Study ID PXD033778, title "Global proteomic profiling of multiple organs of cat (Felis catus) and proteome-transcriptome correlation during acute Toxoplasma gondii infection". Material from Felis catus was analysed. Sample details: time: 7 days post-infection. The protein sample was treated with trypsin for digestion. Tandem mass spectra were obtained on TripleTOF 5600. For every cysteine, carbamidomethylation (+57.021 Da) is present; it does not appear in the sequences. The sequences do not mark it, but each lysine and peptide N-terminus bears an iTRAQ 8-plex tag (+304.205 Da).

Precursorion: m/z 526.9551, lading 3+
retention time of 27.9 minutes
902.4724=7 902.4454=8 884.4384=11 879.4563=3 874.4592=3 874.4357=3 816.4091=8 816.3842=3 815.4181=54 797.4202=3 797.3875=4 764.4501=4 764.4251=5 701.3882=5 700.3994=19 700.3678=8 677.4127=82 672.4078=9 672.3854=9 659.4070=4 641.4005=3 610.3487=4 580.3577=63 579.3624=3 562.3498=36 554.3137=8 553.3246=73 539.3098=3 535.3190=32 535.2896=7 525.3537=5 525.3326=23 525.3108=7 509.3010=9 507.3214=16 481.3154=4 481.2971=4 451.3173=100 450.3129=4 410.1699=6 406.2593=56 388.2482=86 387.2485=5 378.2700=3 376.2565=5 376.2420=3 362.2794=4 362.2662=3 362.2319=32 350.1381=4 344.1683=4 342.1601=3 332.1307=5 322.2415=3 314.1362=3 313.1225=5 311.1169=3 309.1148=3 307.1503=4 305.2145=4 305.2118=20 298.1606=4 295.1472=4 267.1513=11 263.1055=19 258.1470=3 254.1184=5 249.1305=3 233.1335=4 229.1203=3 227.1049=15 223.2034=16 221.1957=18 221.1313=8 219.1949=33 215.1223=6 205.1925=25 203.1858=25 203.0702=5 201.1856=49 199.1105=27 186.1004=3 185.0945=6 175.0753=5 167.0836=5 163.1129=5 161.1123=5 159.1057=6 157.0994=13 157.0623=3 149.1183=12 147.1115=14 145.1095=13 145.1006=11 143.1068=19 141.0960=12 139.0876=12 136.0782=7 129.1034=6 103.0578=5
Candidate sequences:
#1 TFFDSPEK [0.99]
PTMs: only the fixed ones
Chemical formula: C59[13C]14H111N15[15N]2O21
Error: -7.3 ppm
Cleavages seen: 7 of 7
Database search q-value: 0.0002
Residues the ladder does not order: none
Fragment matches: 451.3173 is y1 | 580.3577 is y2 | 677.4127 is y3 | 764.4501 is y4 | 879.4563 is y5 | 406.2593 is b1 | 553.3246 is b2 | 700.3994 is b3 | 815.4181 is b4 | 902.4454 is b5 | 562.3498 is y2-H2O | 659.4070 is y3-H2O | 535.3190 is b2-H2O | 797.4202 is b4-H2O | 884.4384 is b5-H2O | 378.2700 is a1 | 525.3326 is a2 | 672.4078 is a3 | 874.4592 is a5 | 314.1362 is int(SPE) | 410.1699 is int(FFD) | 305.2118 is whole tag